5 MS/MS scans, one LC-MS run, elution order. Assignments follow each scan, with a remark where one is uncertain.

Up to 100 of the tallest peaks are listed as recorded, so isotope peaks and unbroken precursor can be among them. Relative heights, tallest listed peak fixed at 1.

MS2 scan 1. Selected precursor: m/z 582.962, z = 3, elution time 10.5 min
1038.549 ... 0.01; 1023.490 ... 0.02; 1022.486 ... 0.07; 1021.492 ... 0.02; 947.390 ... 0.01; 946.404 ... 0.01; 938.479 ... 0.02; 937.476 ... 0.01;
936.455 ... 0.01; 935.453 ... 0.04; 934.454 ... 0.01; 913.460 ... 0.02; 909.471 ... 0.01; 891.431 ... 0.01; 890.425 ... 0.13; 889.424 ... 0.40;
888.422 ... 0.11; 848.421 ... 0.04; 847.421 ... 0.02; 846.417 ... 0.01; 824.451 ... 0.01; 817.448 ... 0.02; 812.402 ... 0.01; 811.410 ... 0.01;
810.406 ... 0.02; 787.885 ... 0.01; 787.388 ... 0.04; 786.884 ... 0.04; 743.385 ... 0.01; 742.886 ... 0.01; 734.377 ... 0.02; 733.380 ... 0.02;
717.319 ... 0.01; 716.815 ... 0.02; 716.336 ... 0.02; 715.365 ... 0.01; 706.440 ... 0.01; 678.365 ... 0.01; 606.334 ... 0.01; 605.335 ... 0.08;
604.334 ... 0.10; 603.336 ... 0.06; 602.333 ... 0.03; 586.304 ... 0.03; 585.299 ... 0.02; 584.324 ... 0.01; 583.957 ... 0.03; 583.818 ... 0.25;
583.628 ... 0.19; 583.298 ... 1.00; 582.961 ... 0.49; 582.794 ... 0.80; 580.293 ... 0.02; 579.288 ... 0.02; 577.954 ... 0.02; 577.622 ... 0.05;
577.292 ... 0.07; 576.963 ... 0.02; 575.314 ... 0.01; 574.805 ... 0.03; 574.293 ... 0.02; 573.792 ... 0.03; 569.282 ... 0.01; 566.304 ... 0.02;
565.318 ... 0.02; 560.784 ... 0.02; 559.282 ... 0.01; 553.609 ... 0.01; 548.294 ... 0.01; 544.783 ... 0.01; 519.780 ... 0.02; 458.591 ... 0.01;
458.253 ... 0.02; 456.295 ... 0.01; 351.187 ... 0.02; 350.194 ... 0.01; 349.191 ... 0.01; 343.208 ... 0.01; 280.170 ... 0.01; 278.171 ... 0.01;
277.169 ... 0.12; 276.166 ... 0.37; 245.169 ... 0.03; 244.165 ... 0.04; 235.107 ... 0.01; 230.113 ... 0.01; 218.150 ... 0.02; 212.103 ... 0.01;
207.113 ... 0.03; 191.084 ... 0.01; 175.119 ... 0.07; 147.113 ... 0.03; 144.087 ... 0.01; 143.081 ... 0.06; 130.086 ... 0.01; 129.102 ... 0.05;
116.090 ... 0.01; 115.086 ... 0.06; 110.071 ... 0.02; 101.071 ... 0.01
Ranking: no reliable match

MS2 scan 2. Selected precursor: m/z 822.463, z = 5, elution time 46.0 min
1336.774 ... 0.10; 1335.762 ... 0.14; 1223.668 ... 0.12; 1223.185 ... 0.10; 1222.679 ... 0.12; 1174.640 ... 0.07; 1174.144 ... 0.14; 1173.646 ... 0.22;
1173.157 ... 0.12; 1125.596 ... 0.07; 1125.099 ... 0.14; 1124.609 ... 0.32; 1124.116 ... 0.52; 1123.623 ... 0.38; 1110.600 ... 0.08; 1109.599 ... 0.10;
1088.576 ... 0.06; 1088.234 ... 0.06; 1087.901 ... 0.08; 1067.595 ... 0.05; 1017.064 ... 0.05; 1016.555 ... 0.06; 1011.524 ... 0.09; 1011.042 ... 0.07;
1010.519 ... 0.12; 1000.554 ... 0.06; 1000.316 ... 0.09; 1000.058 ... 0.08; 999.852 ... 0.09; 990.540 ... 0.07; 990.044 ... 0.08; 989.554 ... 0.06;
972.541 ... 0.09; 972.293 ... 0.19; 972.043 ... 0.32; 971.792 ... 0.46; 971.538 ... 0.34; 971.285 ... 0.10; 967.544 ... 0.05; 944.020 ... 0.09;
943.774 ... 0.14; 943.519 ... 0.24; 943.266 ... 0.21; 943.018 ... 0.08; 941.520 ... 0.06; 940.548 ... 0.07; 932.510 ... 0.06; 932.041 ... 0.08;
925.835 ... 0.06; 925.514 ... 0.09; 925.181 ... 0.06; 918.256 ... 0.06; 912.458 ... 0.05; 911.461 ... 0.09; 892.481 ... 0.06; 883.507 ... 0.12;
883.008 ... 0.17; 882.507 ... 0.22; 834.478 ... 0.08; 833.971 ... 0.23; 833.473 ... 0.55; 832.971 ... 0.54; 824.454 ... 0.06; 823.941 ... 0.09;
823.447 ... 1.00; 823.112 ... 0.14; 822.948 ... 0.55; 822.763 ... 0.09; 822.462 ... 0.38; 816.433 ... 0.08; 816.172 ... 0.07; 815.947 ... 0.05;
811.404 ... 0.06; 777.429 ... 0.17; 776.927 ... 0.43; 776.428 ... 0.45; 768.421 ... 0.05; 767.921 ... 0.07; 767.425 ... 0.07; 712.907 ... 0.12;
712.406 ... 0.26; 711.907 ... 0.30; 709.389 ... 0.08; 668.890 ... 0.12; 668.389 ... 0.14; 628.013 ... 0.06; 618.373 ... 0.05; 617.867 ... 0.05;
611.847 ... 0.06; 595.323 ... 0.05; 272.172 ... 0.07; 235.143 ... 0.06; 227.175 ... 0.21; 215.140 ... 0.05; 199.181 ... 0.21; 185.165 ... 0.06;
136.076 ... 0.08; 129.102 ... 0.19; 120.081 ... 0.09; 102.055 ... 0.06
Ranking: no confident match

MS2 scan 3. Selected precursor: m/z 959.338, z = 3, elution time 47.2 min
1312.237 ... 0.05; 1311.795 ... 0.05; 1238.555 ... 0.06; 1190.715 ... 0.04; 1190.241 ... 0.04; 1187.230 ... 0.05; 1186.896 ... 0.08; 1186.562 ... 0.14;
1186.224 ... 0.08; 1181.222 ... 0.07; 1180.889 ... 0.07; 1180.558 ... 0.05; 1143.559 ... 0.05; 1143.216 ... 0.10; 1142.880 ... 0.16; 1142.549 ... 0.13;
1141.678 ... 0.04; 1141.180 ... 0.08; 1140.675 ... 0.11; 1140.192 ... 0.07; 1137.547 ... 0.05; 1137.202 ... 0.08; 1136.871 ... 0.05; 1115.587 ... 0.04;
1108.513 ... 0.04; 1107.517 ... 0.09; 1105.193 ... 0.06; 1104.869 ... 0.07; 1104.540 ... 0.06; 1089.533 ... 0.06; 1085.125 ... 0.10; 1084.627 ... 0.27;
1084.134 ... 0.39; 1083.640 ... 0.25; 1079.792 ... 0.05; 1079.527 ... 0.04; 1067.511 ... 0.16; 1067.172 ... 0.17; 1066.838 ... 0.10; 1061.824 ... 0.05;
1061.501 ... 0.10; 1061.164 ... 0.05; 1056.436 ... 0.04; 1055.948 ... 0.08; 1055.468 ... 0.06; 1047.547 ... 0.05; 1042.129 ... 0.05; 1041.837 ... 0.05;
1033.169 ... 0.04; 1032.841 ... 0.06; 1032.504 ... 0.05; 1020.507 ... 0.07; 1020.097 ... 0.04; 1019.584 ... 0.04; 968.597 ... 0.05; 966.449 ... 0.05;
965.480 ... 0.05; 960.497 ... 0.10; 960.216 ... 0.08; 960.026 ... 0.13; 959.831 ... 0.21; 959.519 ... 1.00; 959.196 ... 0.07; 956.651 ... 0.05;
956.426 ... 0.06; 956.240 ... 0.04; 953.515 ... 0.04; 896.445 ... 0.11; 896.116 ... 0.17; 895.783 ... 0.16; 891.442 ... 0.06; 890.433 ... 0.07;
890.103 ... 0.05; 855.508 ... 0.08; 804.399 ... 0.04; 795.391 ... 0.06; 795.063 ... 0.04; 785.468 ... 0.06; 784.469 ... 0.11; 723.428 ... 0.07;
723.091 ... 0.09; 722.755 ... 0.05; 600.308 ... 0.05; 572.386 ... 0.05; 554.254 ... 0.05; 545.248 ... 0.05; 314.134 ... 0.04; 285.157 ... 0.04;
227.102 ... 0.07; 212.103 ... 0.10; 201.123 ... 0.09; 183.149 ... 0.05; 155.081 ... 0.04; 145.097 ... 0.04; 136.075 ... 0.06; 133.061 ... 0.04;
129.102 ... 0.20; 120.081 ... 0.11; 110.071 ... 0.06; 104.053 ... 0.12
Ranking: not identified

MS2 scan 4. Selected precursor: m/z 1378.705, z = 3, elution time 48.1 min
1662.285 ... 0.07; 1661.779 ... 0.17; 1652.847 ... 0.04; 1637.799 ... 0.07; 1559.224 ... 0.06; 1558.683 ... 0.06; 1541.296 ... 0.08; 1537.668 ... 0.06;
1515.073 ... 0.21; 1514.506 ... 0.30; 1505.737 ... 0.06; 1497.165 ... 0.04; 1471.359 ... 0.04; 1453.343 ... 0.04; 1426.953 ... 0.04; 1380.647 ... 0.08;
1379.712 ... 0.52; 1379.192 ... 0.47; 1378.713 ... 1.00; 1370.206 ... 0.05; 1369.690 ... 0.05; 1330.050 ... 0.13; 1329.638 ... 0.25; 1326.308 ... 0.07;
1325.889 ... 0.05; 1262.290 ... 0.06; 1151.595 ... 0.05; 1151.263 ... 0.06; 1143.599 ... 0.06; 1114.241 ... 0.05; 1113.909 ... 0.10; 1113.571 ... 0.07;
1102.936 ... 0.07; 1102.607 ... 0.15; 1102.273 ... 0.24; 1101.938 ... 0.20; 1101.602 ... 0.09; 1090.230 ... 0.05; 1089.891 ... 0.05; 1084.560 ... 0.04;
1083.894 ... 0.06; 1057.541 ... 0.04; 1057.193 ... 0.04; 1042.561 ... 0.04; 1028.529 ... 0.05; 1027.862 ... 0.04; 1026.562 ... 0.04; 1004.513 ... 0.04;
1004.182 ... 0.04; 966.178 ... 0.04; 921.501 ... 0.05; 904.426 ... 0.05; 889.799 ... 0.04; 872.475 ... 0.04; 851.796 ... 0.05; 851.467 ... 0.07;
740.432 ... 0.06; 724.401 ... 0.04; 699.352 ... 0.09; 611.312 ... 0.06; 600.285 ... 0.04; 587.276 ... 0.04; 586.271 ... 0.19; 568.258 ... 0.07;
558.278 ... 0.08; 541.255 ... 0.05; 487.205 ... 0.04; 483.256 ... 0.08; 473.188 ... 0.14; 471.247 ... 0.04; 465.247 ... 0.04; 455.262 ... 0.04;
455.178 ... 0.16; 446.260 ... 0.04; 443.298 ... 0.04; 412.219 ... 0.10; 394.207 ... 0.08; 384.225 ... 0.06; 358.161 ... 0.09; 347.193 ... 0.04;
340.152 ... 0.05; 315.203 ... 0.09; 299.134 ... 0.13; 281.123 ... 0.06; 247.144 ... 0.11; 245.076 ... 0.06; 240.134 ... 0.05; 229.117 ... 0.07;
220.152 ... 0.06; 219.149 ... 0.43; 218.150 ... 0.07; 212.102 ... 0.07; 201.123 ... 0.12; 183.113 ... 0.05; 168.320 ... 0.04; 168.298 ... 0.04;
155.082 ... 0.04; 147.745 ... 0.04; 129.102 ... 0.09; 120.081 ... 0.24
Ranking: unidentified

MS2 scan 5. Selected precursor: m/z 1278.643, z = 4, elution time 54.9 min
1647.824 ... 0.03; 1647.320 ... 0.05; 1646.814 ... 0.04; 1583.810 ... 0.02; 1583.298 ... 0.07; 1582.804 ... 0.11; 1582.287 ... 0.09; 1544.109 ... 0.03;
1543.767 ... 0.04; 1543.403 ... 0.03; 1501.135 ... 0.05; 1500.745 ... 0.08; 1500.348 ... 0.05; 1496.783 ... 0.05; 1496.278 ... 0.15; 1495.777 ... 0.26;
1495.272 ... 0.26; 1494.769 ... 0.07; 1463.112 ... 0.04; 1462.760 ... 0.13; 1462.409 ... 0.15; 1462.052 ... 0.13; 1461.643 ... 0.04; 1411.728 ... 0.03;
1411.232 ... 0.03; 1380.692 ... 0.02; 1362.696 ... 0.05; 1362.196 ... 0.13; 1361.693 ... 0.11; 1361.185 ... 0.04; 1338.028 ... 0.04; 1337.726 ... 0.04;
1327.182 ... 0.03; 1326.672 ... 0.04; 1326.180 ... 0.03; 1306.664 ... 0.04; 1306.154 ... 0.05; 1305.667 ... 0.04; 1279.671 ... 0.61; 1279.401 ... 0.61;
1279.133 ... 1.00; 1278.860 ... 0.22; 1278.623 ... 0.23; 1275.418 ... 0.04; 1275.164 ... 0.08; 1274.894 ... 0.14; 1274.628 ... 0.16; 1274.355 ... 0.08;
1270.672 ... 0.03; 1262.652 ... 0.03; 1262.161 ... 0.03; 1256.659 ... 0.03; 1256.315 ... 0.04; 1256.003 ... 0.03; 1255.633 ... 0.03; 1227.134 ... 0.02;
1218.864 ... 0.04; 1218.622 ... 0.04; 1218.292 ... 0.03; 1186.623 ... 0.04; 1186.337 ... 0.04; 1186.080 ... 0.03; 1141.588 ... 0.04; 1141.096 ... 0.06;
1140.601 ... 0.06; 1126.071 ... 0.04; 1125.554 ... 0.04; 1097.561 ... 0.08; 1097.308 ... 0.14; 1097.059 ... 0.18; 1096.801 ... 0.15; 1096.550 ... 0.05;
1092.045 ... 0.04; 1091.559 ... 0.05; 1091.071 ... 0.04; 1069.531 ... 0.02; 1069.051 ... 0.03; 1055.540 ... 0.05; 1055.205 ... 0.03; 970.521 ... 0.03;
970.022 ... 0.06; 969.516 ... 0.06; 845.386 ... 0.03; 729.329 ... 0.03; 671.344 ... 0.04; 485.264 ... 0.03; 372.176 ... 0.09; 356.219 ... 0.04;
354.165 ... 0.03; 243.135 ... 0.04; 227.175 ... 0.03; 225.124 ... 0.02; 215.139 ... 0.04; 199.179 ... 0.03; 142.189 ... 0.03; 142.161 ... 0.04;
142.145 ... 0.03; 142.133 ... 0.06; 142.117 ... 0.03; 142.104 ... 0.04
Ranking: no confident match

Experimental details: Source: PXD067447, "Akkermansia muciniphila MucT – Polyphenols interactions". The material is from Akkermansia muciniphila ATCC BAA-835. Experimental condition: strain: MucT (ATCC BAA-835); material: cells; medium: basal medium; treatment: vehicle control; time: 21 h. The proteins were cleaved with trypsin. Measured on Orbitrap Exploris 480 (HCD).